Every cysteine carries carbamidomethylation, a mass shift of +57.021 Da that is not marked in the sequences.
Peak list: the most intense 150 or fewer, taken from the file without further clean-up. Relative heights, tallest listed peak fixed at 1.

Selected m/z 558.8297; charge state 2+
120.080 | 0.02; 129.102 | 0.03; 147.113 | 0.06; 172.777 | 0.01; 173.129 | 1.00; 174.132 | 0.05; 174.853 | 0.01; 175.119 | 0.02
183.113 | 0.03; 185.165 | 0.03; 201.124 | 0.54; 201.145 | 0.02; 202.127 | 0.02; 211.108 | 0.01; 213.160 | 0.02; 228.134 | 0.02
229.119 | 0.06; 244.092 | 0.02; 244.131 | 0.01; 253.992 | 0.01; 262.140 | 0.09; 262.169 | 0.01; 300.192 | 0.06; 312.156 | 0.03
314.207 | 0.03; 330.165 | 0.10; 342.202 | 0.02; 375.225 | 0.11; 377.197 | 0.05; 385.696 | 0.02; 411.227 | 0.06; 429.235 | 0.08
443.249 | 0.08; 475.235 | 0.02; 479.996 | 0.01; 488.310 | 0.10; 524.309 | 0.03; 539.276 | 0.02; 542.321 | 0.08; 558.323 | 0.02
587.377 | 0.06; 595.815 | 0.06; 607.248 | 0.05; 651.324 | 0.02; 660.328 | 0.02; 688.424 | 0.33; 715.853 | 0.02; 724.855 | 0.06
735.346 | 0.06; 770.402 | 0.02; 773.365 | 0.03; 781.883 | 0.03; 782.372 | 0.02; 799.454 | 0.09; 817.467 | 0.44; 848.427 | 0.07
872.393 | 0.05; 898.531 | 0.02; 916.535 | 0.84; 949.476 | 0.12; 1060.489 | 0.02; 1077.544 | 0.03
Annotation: y1-H2O (129.102), y1 (147.113), a2 (173.129), a2 13C (174.132), b2-H2O (183.113), internal-IV-CO (185.165), b2 (201.124), b2 13C (202.127), internal-VE-H2O (211.108), internal-IV (213.160), internal-VE (229.119), y2-H2O (244.131), y2 (262.140), b3 (300.192), internal-VET-H2O (312.156), internal-TVI (314.207), internal-VET (330.165), internal-IVE (342.202), y3 (375.225), b4-H2O (411.227), b4 (429.235), internal-IVET (443.249), y4 (488.310), y5 (587.377), y6 (688.424), y7-H2O (799.454), y7 (817.467), y8-H2O (898.531), y8 (916.535)
Best match: SIVETVIIDK (almost certain, 99%)
Elemental formula: C50H89N11O17
Error: +0.9 ppm
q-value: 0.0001
Taxon: Trichoplusia ni

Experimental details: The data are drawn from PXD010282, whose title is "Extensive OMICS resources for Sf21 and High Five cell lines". The study's record names Spodoptera frugiperda and Trichoplusia ni. Conditions of this sample: strain: High Five; material: cells; extract: tryptic peptides, high pH reversed-phase prefractionated; method: MaxQuant Andromeda peak list, HCD FTMS. Cleavage enzyme: trypsin. Fragments with a clear isotope pattern were recalculated as singly charged ions.